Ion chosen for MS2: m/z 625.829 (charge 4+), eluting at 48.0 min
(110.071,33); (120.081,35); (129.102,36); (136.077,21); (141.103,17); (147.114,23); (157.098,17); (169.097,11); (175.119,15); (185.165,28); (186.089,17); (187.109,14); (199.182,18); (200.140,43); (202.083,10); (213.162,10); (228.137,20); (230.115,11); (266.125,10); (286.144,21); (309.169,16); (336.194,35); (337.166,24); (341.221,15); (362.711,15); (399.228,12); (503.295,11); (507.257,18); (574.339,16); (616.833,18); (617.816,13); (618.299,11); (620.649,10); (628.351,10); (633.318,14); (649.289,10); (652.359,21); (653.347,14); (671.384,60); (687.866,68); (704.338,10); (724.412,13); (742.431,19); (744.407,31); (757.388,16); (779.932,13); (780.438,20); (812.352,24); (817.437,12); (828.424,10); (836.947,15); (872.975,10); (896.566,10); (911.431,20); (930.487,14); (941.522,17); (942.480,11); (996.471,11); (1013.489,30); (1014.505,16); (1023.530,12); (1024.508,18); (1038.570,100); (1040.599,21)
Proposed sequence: VGELTQEANALAAGHPAQAPAINTR [0.99]
PTMs: none; Calculated mass: 2499.2830 Da; Share of listed intensity explained: 64%; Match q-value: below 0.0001; Organism: Mus musculus; Measured neutral mass: 2499.287 Da; Order not shown by the fragments: V1-G2, T5-E7, G14-H15, A17-Q18, I22-T24
Explained peaks: Imm-H at 110.071 | a2 at 129.102 | internal-PA-CO at 141.103 | b2 at 157.098 | internal-PA at 169.097 | y1 at 175.119 | internal-AN at 186.089 | internal-IN-CO at 200.140 | internal-IN at 228.137 | internal-TQ at 230.115 | internal-AGH at 266.125 | b3 at 286.144 | y6²⁺ at 336.194 | internal-AAGH at 337.166 | y7-H2O²⁺ at 362.711 | b4 at 399.228 | y4 at 503.295 | y5 at 574.339 | y12²⁺ at 616.833 | y13²⁺ at 652.359 | y6 at 671.384 | y14²⁺ at 687.866 | y7-H2O at 724.412 | y7 at 742.431 | y15²⁺ at 744.407 | b7 at 757.388 | y16²⁺ at 779.932 | y16²⁺ 13C at 780.438 | b8 at 828.424 | y17²⁺ at 836.947 | y9 at 941.522 | b10-NH3 at 996.471 | b10 at 1013.489 | y10 at 1038.570

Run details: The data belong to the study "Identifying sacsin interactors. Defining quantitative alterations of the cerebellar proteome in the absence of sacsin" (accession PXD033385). The study's record names Homo sapiens and Mus musculus. Recorded for this sample: strain: C57BL/6; material: cerebellum; genotype: wild type; extract: whole tissue lysate (8 M urea); method: Orbitrap Exploris 480. The protein sample was treated with trypsin for digestion. The spectra were recorded with HCD fragmentation.